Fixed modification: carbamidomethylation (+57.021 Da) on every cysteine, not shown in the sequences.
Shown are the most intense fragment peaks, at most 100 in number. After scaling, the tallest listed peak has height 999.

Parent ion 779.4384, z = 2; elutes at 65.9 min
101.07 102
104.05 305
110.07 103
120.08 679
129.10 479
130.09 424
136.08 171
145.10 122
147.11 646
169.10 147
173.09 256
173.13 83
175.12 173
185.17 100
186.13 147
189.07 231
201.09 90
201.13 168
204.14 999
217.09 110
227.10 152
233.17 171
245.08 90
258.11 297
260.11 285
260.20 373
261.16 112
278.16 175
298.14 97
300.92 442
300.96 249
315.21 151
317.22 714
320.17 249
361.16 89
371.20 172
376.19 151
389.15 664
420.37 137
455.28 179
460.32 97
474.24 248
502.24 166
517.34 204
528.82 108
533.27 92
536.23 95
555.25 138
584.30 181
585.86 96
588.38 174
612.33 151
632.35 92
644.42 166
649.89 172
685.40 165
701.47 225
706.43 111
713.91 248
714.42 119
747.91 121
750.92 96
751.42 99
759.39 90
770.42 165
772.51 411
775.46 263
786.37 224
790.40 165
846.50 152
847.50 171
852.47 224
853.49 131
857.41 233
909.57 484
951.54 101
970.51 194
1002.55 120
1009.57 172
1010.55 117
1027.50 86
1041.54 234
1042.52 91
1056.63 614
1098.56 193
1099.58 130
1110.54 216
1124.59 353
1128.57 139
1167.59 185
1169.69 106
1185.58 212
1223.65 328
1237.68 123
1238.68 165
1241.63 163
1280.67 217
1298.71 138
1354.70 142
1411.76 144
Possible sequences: not identified
Measured neutral mass: 1556.862 Da

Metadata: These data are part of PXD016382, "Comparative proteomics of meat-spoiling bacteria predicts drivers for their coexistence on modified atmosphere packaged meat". Proteins were cut into peptides with trypsin. The peptide ions were fragmented by HCD; the mass spectrometer was Q Exactive HF-X.